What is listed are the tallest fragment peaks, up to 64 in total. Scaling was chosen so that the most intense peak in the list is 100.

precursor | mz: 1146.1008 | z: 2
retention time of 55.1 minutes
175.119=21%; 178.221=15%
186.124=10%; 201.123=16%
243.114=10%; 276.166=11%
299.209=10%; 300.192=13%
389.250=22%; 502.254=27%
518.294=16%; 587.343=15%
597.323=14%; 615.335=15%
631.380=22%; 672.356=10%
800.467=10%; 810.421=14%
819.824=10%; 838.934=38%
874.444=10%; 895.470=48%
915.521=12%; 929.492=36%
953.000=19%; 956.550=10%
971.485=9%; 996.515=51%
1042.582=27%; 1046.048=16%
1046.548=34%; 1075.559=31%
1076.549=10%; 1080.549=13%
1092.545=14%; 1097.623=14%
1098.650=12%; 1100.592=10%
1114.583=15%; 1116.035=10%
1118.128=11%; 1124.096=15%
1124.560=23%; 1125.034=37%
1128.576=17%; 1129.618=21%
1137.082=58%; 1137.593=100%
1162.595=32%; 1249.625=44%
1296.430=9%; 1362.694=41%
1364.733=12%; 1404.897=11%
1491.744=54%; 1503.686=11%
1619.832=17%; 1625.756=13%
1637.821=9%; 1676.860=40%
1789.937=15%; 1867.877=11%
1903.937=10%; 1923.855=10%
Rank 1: SLVSDIGKELSSC(+57.02)ANVLELTR
Estimated confidence: 99%
Alternatives: none close
Chemical formula: C96H167N27O35S
Calculated mass: 2290.1839 Da
Precursor error: +1.4 ppm
Share of listed intensity explained: 72%
Bonds covered: 17 of 20
Observed mass: 2290.187 Da
Residues whose order the peaks leave open: S1-L2, A14-V16
Matched peaks: 175.119 [y1], 186.124 [GK internal], 201.123 [b2], 276.166 [y2], 299.209 [IGK internal], 300.192 [b3], 389.250 [y3], 502.254 [b5], 518.294 [y4], 587.343 [a6], 597.323 [b6-H2O], 615.335 [b6], 631.380 [y5], 672.356 [b7], 810.421 [y14++], 838.934 [y15++], 895.470 [y16++], 915.521 [y8], 929.492 [b9], 953.000 [y17++], 996.515 [y18++], 1042.582 [b10], 1046.048 [y19++], 1046.548 [y19++ 13C], 1075.559 [y9], 1129.618 [b11], 1137.082 [prec-H2O++], 1137.593 [prec-NH3++], 1162.595 [y10], 1249.625 [y11], 1362.694 [y12], 1491.744 [y13], 1619.832 [y14], 1676.860 [y15], 1789.937 [y16]

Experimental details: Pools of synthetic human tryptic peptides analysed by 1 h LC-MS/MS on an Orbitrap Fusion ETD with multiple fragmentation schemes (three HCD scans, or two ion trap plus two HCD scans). Recorded for this sample: run type: standard. Precursors were fragmented using HCD. These are synthetic peptides, not a digest.